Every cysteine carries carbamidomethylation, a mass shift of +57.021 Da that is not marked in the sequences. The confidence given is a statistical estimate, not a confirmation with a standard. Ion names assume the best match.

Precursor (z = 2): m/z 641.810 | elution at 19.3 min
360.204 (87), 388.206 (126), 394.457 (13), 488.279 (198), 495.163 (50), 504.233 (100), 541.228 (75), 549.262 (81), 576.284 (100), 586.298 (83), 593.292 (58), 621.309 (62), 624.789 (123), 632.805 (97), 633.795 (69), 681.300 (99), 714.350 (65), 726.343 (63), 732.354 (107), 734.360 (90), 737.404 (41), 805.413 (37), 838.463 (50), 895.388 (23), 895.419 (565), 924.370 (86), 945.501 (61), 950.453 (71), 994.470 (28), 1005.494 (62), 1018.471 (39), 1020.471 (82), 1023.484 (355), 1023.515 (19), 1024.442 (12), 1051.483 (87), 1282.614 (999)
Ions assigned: prec+ 1282.614, y7+ 895.419, y8+ 1023.484, y4+ 488.279, b3+ 388.206, y6+ 732.354, y9++ 576.284, prec-H2O++ 632.805, a3+ 360.204, b7+ 924.370, y6-H2O+ 714.350
Proposed peptide: MKQYEDELAR
ID confidence: near certain, 99%
Modifications: none | Molecular formula: C54H87N15O19S | Calculated monoisotopic mass: 1281.6023 Da | From protein: AAA+ ATPase domain-containing protein (CHLRE_03g144967v5, A0A2K3DV76)

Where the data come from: The sample is from Chlamydomonas reinhardtii. Sample details: material: purified mitochondria; extract: immunoprecipitation eluate. Proteins were cut into peptides with trypsin. These spectra were measured on Q Exactive.